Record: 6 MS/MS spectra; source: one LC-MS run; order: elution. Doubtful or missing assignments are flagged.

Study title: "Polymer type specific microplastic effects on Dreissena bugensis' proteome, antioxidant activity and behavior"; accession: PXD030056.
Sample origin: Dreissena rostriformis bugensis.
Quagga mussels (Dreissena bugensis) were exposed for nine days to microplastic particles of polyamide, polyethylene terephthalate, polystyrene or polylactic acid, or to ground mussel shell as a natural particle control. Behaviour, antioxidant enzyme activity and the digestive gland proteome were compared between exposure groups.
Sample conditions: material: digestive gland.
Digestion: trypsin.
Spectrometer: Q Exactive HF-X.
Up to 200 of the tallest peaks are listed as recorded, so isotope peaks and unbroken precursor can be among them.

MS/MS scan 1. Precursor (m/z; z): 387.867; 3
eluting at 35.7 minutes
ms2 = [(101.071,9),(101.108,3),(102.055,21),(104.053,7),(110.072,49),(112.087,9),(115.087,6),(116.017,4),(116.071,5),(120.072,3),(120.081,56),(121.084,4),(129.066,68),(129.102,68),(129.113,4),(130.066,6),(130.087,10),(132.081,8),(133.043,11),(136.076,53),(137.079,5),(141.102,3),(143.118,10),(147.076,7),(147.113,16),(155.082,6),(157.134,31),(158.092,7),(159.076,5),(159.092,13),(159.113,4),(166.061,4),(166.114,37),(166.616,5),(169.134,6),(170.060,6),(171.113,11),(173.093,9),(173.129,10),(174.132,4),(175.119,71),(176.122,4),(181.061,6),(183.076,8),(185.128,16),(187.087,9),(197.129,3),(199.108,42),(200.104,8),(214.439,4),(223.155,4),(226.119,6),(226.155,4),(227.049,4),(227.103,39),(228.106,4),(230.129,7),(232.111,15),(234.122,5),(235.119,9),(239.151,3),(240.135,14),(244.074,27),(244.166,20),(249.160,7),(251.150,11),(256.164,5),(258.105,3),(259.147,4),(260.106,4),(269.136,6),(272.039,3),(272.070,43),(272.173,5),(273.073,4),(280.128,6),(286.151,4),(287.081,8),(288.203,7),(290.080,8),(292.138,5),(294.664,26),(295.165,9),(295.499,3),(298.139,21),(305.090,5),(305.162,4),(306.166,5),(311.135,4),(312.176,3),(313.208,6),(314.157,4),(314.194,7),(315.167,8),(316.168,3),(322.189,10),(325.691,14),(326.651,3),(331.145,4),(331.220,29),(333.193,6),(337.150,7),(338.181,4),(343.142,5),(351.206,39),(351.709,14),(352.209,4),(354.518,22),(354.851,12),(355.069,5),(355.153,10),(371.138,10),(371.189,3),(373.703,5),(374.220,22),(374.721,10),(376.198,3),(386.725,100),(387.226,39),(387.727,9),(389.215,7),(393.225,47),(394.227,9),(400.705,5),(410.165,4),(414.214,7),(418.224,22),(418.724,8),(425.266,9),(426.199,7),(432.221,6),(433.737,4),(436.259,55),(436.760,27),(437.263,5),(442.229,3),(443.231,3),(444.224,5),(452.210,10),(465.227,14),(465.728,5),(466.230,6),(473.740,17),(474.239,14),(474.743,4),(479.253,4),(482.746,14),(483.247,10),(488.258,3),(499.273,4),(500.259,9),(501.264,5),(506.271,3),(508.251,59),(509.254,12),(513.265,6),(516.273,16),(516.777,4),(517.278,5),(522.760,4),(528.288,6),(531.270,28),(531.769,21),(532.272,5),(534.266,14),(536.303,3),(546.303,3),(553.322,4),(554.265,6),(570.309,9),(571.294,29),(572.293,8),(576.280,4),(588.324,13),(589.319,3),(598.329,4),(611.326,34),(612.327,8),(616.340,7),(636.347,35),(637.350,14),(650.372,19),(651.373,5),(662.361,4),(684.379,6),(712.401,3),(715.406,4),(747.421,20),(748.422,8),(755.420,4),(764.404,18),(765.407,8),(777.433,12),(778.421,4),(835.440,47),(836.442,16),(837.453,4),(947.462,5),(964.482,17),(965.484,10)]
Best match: EC[+57.0215]VAIAADRR picked at isotope +1 (very high)
Modified residues: carbamidomethylation on C2
Share of listed intensity explained: 23%
Fragment annotation:
| m/z | ion |
|---|---|
| 102.055 | a1 |
| 112.087 | Imm-R-NH3 |
| 129.113 | Imm-R |
| 133.043 | Imm-C(cam) |
| 158.092 | y1-NH3 |
| 166.114 | y2²⁺ |
| 166.616 | y2²⁺ 13C |
| 175.119 | y1 |
| 176.122 | y1 13C |
| 256.164 | int(AIA) |
| 259.147 | y4²⁺ |
| 272.070 | b2-H2O |
| 273.073 | b2-H2O 13C |
| 286.151 | y5-NH3²⁺ |
| 290.080 | b2 |
| 294.664 | y5²⁺ |
| 295.165 | y5²⁺ 13C |
| 313.208 | y2-H2O |
| 314.194 | y2-NH3 |
| 331.145 | int(C[+57.0215]VA) |
| 331.220 | y2 |
| 351.206 | y6²⁺ |
| 351.709 | y6²⁺ 13C |
| 352.209 | y6²⁺ 13C2 |
| 371.138 | b3-H2O |
| 436.259 | y8²⁺ |
| 436.760 | y8²⁺ 13C |
| 437.263 | y8²⁺ 13C2 |
| 499.273 | y4-H2O |
| 500.259 | y4-NH3 |
| 501.264 | y4-NH3 13C |
| 516.273 | y9²⁺ |
| 516.777 | y9²⁺ 13C |
| 517.278 | y9²⁺ 13C2 |
| 570.309 | y5-H2O |
| 571.294 | y5-NH3 |
| 572.293 | y5-NH3 13C |
| 588.324 | y5 |
| 684.379 | y6-NH3 |
| 755.420 | y7-NH3 |

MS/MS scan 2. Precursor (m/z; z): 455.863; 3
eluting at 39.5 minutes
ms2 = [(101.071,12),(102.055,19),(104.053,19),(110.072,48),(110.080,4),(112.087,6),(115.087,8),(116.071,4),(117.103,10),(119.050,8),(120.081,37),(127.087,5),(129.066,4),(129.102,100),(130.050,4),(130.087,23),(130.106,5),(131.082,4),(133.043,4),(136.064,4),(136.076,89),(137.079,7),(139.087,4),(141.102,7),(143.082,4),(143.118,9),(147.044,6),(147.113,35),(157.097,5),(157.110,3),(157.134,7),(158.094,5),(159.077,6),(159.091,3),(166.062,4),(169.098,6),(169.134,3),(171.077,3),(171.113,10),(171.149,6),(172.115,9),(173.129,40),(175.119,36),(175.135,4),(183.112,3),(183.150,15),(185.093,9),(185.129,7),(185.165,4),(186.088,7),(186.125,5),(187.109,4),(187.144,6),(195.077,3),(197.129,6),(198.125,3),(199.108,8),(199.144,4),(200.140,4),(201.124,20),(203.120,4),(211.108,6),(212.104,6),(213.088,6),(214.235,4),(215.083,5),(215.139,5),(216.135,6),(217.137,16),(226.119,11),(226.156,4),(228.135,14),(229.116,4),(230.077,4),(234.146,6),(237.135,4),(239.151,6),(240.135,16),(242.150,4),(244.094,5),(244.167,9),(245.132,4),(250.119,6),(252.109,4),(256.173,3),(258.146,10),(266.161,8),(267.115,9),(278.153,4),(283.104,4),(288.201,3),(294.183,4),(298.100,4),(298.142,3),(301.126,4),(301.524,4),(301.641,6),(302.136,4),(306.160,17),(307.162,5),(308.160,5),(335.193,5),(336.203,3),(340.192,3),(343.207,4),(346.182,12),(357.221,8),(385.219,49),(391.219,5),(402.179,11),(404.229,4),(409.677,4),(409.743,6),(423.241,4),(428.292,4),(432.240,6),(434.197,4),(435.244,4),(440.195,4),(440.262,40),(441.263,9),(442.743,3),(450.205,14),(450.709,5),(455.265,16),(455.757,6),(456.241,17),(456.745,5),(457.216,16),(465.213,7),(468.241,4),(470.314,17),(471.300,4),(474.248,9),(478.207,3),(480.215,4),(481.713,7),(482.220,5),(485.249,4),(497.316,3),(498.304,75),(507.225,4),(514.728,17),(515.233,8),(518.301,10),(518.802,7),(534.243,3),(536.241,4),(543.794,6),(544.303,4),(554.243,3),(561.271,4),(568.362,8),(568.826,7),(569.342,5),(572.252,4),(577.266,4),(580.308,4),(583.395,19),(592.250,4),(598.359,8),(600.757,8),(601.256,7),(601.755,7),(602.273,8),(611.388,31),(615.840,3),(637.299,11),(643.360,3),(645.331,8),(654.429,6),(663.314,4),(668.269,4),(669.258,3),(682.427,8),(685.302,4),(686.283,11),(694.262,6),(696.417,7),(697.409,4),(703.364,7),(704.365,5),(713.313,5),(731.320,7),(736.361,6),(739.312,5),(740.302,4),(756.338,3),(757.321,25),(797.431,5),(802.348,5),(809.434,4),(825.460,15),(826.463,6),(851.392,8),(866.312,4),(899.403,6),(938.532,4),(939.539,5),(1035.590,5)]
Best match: M[+15.9949]FGNPAEHC[+57.0215]ASK picked at isotope +1 (high)
Modified residues: oxidation on M1 and carbamidomethylation on C9
Share of listed intensity explained: 23%
Fragment annotation:
| m/z | ion |
|---|---|
| 102.055 | Imm-E |
| 104.053 | Imm-M |
| 110.072 | Imm-H |
| 120.081 | Imm-F |
| 129.102 | y1-H2O |
| 130.087 | y1-NH3 |
| 130.106 | y1-H2O 13C |
| 133.043 | Imm-C(cam) |
| 147.113 | y1 |
| 216.135 | y2-H2O |
| 234.146 | y2 |
| 267.115 | a2 |
| 301.641 | y5²⁺ |
| 402.179 | b4-CH4SO |
| 434.197 | p-CH4SO³⁺ |
| 450.205 | y8²⁺ |
| 450.709 | y8²⁺ 13C |
| 465.213 | y4 |
| 507.225 | y9²⁺ |
| 600.757 | y11-NH3²⁺ |
| 601.256 | y11-NH3²⁺ 13C |
| 601.755 | y11-NH3²⁺ 13C2 |
| 602.273 | y5 |
| 713.313 | y6-H2O |
| 731.320 | y6 |
| 802.348 | y7 |
| 899.403 | y8 |

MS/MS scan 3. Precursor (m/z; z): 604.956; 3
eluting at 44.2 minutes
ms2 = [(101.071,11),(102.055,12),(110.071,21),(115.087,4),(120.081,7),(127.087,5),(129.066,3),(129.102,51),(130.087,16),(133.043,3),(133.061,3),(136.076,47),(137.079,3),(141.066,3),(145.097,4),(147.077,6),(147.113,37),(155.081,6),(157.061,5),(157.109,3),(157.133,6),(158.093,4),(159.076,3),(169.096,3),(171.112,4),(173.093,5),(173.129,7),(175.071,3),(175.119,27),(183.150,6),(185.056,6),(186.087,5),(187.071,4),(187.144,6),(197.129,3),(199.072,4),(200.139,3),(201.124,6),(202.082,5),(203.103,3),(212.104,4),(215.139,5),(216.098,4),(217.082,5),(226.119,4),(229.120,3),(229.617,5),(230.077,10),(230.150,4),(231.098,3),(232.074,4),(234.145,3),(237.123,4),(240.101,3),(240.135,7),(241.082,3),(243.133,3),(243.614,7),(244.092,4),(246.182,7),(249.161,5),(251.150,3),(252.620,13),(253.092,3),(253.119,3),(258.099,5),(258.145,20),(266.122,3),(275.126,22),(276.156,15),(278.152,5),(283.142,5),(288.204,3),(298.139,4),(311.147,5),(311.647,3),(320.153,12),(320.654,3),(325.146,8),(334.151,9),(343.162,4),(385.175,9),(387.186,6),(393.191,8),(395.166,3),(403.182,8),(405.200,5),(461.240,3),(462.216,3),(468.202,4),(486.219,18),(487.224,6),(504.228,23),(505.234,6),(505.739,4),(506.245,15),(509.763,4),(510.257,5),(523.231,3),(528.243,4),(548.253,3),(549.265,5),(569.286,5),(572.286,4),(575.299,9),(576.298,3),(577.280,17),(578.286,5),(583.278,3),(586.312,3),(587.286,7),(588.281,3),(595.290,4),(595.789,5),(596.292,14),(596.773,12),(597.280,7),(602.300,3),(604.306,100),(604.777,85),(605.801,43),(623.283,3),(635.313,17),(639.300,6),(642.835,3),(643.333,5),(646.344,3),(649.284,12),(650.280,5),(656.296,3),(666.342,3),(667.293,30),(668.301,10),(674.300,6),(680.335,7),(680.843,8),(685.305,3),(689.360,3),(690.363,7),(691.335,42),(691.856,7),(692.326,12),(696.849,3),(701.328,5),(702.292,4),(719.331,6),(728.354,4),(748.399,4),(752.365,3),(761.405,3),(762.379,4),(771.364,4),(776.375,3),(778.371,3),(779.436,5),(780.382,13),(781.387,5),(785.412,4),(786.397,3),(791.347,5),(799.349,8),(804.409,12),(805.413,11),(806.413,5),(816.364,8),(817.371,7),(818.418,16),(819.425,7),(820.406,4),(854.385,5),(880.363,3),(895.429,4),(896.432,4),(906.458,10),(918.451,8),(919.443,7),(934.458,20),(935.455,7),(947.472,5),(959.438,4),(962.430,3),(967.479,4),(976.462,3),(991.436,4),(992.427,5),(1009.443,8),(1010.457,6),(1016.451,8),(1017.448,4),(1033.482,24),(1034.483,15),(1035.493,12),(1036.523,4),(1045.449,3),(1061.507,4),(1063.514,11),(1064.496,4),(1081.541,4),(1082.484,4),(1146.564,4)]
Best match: HHQTYIN[+0.9840]NLNATEEK (high); HHQTYINN[+0.9840]LNATEEK (very low)
Modified residues: deamidation on N7
Share of listed intensity explained: 44%
Fragment annotation, assuming the first:
| m/z | ion |
|---|---|
| 101.071 | Imm-Q |
| 102.055 | Imm-E |
| 110.071 | Imm-H |
| 129.102 | y1-H2O |
| 130.087 | y1-NH3 |
| 136.076 | Imm-Y |
| 137.079 | Imm-Y 13C |
| 145.097 | int(AT-CO) |
| 147.113 | y1 |
| 155.081 | int(AT-H2O) |
| 158.093 | int(NA-CO) |
| 173.093 | int(AT) |
| 186.087 | int(NA) |
| 201.124 | int(IN[+0.9840]-CO) |
| 202.082 | int(N[+0.9840]N-CO) |
| 203.103 | y3²⁺ |
| 229.120 | int(IN[+0.9840]) |
| 230.077 | int(N[+0.9840]N) |
| 231.098 | int(TE) |
| 243.614 | b4-H2O²⁺ |
| 252.620 | b4²⁺ |
| 253.119 | b4²⁺ 13C |
| 258.145 | y2-H2O |
| 266.122 | int(HQ) |
| 275.126 | b2 |
| 276.156 | y2 |
| 325.146 | b5-H2O²⁺ |
| 334.151 | b5²⁺ |
| 343.162 | int(IN[+0.9840]N) |
| 385.175 | b3-H2O |
| 387.186 | y3-H2O |
| 403.182 | b3 |
| 405.200 | y3 |
| 486.219 | b4-H2O |
| 487.224 | b4-H2O 13C |
| 504.228 | b4 |
| 505.234 | b4 13C |
| 506.245 | y4 |
| 577.280 | y5 |
| 578.286 | y5 13C |
| 639.300 | a5 |
| 649.284 | b5-H2O |
| 667.293 | b5 |
| 668.301 | b5 13C |
| 674.300 | y6-NH3 |
| 691.335 | y6 |
| 762.379 | b6-H2O |
| 780.382 | b6 |
| 781.387 | b6 13C |
| 786.397 | y7-H2O |
| 804.409 | y7 |
| 805.413 | y7 13C |
| 806.413 | y7 13C2 |
| 918.451 | y8 |
| 991.436 | b8-H2O |
| 992.427 | b8-NH3 |
| 1009.443 | b8 |
| 1016.451 | y9-NH3 |
| 1017.448 | y9-NH3 13C |
| 1033.482 | y9 |
| 1034.483 | y9 13C |
| 1035.493 | y9 13C2 |
| 1146.564 | y10 |

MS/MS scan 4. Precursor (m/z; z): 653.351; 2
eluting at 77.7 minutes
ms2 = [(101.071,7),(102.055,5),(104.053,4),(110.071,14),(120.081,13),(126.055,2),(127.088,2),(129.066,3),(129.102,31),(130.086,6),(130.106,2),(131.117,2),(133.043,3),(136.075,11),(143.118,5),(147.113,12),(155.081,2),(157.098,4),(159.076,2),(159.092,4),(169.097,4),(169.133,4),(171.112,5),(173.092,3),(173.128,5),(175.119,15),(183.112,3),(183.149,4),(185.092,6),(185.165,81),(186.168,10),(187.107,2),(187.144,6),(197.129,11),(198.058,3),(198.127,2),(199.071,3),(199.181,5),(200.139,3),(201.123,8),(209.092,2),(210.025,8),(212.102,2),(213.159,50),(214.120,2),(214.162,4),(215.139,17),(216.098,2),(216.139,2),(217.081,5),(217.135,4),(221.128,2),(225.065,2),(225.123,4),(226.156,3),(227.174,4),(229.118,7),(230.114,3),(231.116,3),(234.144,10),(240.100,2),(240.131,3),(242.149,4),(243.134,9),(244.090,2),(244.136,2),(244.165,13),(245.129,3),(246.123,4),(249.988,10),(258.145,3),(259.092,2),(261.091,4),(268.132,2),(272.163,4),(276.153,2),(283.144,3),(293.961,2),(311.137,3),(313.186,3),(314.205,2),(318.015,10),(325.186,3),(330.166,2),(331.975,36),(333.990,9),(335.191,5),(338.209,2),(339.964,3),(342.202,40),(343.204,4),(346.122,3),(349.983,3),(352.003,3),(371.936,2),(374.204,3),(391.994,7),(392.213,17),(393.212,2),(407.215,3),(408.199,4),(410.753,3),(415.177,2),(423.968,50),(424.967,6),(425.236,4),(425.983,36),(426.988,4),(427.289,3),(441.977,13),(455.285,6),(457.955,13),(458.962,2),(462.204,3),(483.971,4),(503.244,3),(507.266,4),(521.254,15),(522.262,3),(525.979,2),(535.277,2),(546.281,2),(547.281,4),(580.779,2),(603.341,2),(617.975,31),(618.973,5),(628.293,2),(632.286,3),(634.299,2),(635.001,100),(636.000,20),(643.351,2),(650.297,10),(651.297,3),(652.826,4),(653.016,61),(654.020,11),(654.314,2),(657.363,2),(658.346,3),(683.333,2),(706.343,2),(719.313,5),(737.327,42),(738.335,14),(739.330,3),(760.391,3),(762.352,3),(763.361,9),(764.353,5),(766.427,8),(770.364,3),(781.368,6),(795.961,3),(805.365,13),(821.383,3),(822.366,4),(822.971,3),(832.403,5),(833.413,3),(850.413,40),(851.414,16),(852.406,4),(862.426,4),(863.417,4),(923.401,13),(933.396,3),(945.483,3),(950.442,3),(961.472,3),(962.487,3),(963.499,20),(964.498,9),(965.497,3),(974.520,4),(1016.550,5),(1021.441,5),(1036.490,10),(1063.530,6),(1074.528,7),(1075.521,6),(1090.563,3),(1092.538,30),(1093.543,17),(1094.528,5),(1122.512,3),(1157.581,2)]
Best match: LVEILSEEGTSK picked at isotope +1 (very high)
Modified residues: none
Share of listed intensity explained: 36%
Fragment annotation:
| m/z | ion |
|---|---|
| 102.055 | Imm-E |
| 129.102 | y1-H2O |
| 130.086 | y1-NH3 |
| 130.106 | y1-H2O 13C |
| 147.113 | y1 |
| 185.165 | a2 |
| 186.168 | a2 13C |
| 213.159 | b2 |
| 214.162 | b2 13C |
| 234.144 | y2 |
| 314.205 | a3 |
| 330.166 | int(LSE) |
| 335.191 | y3 |
| 342.202 | b3 |
| 343.204 | b3 13C |
| 346.122 | int(SEE) |
| 374.204 | y4-H2O |
| 392.213 | y4 |
| 393.212 | y4 13C |
| 427.289 | a4 |
| 455.285 | b4 |
| 503.244 | y5-H2O |
| 521.254 | y5 |
| 632.286 | y6-H2O |
| 650.297 | y6 |
| 651.297 | y6 13C |
| 719.313 | y7-H2O |
| 737.327 | y7 |
| 738.335 | y7 13C |
| 766.427 | b7-H2O |
| 832.403 | y8-H2O |
| 833.413 | y8-H2O 13C |
| 850.413 | y8 |
| 851.414 | y8 13C |
| 945.483 | y9-H2O |
| 963.499 | y9 |
| 964.498 | y9 13C |
| 965.497 | y9 13C2 |
| 1074.528 | y10-H2O |
| 1092.538 | y10 |
| 1093.543 | y10 13C |

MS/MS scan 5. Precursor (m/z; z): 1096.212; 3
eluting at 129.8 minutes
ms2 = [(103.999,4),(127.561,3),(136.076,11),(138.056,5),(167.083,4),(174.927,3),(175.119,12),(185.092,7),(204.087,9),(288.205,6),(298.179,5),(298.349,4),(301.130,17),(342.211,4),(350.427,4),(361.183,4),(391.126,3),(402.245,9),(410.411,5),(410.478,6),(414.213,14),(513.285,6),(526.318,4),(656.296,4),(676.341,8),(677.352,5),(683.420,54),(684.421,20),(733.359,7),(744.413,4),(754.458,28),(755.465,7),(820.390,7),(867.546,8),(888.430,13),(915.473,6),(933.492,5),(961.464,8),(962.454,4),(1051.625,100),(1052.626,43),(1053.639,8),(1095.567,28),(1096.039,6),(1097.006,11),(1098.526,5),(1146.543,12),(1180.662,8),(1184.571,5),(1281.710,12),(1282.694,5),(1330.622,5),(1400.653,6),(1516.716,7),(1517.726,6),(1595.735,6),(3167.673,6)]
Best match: YHLVYGSLYSSELTNE[+14.0157]M[+15.9949]TE[+14.0157]ASLAPLANIR (very low); YHLVYGSLYSSE[+14.0157]LTNE[+14.0157]M[+15.9949]TEASLAPLANIR (very low); YHLVYGSLYSSE[+14.0157]LTNEM[+15.9949]TE[+14.0157]ASLAPLANIR (very low)
Fragment annotation, assuming the first:
| m/z | ion |
|---|---|
| 136.076 | Imm-Y |
| 175.119 | y1 |
| 288.205 | y2 |
| 301.130 | b2 |
| 342.211 | y6²⁺ |
| 402.245 | y3 |
| 414.213 | b3 |
| 513.285 | b4 |
| 676.341 | b5 |
| 683.420 | y6 |
| 684.421 | y6 13C |
| 733.359 | b6 |
| 754.458 | y7 |
| 755.465 | y7 13C |
| 820.390 | b7 |
| 867.546 | y8 |
| 915.473 | b8-H2O |
| 933.492 | b8 |

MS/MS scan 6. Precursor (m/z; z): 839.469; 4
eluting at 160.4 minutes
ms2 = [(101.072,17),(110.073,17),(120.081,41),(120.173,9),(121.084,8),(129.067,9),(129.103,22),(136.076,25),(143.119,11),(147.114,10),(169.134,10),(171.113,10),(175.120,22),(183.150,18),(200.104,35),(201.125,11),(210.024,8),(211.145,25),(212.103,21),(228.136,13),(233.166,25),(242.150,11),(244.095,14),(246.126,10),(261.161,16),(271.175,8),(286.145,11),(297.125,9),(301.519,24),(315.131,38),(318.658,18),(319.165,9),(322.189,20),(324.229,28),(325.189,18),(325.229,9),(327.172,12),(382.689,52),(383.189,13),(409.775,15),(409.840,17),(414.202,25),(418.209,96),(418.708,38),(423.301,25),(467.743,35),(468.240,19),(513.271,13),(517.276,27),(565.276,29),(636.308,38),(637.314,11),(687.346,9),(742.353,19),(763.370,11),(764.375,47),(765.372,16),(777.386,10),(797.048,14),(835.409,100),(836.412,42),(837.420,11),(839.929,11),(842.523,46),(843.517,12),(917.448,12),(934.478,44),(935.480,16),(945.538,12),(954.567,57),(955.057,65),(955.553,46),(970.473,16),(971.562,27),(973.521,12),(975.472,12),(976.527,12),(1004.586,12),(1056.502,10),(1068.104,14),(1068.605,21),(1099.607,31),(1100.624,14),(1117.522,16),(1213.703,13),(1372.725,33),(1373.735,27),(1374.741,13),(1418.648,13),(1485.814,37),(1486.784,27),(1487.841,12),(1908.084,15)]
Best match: HNAELAQAVVDAGAVPLLVLC[+57.0215]IQEPELSLKR picked at isotope +1 (high)
Modified residues: carbamidomethylation on C21
Share of listed intensity explained: 63%
Fragment annotation:
| m/z | ion |
|---|---|
| 101.072 | Imm-Q |
| 110.073 | Imm-H |
| 129.067 | int(AG) |
| 143.119 | int(AV-CO) |
| 171.113 | int(AV) |
| 175.120 | y1 |
| 183.150 | int(PL-CO) |
| 200.104 | int(AQ) |
| 201.125 | int(LS) |
| 211.145 | int(PL) |
| 228.136 | int(GAV) |
| 242.150 | int(IQ) |
| 244.095 | int(DAG) |
| 315.131 | int(NAE) |
| 318.658 | b6²⁺ |
| 324.229 | int(PLL) |
| 325.189 | int(GAVP) |
| 325.229 | int(PLL) 13C |
| 382.689 | b7²⁺ |
| 383.189 | b7²⁺ 13C |
| 418.209 | b8²⁺ |
| 418.708 | b8²⁺ 13C |
| 423.301 | int(VPLL) |
| 467.743 | b9²⁺ |
| 517.276 | b10²⁺ |
| 565.276 | b5 |
| 636.308 | b6 |
| 637.314 | b6 13C |
| 764.375 | b7 |
| 765.372 | b7 13C |
| 835.409 | b8 |
| 836.412 | b8 13C |
| 837.420 | b8 13C2 |
| 842.523 | y7 |
| 917.448 | b9-NH3 |
| 934.478 | b9 |
| 935.480 | b9 13C |
| 945.538 | y16-H2O²⁺ |
| 954.567 | y16²⁺ |
| 971.562 | y8 |
| 1068.104 | y19²⁺ |
| 1068.605 | y19²⁺ 13C |
| 1099.607 | y9 |
| 1372.725 | y11 |
| 1373.735 | y11 13C |
| 1374.741 | y11 13C2 |
| 1485.814 | y12 |
| 1908.084 | y16 |